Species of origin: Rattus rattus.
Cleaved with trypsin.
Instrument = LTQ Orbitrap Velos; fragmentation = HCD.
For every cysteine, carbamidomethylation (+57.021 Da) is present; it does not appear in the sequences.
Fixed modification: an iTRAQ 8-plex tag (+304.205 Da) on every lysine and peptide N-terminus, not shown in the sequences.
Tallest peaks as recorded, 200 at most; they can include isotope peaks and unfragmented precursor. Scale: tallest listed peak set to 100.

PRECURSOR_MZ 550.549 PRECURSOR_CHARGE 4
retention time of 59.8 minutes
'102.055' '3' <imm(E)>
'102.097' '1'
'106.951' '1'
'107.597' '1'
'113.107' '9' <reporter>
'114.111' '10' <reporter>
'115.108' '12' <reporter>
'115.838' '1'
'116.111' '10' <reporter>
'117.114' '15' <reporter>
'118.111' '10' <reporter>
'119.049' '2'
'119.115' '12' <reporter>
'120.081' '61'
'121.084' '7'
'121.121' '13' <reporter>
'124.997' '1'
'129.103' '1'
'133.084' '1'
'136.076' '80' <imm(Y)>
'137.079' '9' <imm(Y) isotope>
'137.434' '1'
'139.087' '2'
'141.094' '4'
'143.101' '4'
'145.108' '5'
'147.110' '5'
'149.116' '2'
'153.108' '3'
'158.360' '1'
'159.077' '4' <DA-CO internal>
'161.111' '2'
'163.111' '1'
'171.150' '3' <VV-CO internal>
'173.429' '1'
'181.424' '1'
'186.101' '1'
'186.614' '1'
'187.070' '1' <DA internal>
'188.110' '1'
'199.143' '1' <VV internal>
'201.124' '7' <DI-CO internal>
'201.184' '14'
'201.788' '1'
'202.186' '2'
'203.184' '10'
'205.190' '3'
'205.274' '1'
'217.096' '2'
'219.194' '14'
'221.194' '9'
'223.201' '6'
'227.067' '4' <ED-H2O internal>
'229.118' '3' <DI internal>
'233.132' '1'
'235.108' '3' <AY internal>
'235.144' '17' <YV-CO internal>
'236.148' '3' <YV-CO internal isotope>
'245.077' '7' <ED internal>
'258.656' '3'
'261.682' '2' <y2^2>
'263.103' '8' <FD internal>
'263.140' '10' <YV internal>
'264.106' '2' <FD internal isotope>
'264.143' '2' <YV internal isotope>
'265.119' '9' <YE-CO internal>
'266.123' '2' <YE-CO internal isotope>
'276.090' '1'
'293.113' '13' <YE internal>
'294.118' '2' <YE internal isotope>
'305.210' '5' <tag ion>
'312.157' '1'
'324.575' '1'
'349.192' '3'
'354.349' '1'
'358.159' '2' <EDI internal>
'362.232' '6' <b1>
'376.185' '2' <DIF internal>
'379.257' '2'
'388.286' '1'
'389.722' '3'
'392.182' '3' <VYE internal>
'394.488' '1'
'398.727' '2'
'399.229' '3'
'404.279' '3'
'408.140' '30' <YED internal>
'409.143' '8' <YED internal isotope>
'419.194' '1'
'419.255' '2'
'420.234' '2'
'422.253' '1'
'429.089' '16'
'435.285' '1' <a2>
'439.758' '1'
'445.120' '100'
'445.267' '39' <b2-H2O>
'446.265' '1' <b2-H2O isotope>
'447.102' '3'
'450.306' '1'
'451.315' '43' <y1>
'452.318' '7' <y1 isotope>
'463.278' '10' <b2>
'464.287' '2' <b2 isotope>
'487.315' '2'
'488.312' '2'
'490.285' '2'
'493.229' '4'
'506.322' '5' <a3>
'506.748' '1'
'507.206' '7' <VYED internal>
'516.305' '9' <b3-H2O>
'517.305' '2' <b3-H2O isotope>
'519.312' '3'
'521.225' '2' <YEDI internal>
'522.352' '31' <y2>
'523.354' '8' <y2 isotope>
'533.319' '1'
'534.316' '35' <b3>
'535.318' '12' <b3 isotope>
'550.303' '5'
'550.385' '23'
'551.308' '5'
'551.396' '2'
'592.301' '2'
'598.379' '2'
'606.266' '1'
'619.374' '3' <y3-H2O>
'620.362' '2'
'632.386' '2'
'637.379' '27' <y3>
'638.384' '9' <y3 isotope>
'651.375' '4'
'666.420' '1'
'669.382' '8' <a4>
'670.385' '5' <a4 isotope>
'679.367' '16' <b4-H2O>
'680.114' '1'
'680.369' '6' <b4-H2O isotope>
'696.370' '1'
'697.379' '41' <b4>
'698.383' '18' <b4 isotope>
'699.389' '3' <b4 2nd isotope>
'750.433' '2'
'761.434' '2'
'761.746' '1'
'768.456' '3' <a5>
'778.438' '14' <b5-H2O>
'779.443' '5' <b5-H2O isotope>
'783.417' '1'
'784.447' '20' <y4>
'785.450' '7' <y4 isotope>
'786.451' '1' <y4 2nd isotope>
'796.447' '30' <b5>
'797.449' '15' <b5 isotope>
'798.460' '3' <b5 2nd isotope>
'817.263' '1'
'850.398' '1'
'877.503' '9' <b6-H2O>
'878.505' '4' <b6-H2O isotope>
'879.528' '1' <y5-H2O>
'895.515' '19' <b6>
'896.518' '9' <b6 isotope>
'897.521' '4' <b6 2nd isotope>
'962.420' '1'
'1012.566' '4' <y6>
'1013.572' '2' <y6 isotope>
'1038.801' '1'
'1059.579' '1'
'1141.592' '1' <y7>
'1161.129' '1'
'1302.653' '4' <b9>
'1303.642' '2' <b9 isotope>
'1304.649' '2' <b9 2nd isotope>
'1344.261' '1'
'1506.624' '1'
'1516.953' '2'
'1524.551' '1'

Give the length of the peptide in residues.
Length: 14 residues.

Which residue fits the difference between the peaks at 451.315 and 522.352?
The spacing of 71.037 matches alanine (A), whose residue mass is 71.037.

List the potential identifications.
GTAYVVYEDIFDAK
Certainty: secure